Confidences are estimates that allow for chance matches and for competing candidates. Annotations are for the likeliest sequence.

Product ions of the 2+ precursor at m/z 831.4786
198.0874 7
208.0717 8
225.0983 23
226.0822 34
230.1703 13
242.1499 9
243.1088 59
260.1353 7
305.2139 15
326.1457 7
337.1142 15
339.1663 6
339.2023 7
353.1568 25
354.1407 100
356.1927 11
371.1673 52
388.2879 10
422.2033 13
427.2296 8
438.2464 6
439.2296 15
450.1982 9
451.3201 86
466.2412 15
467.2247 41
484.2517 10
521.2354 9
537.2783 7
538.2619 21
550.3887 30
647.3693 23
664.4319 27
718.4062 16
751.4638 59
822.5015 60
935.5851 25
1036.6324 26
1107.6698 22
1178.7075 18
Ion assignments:
mz,ion
225.0983,b2-H2O
226.0822,b2-NH3
242.1499,int(QL)
243.1088,b2
305.2139,whole tag
353.1568,b3-H2O
354.1407,b3-NH3
356.1927,int(NQL)
371.1673,b3
427.2296,int(NQLA)
451.3201,y1
466.2412,b4-H2O
467.2247,b4-NH3
484.2517,b4
537.2783,b5-H2O
538.2619,b5-NH3
550.3887,y2
664.4319,y3
751.4638,y4
822.5015,y5
935.5851,y6
1036.6324,y7
1107.6698,y8
1178.7075,y9
Proposed sequence: QNQLAATLASNVK(+304.21), 99%
Modifications: a TMTpro tag on K13; Precursor error: -0.4 ppm; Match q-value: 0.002; Order not shown by the fragments: Q1-N2

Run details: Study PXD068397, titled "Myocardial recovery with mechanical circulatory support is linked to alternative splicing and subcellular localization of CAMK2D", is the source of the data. The sample was prepared from Homo sapiens. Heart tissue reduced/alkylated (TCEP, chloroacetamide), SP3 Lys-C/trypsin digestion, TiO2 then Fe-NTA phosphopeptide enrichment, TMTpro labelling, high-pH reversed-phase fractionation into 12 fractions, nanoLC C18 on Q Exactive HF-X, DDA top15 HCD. The protein sample was treated with trypsin for digestion. What were the spectra measured on? Q Exactive HF-X. Multiply charged fragments may be listed at their singly charged m/z, since the data were charge-deconvoluted.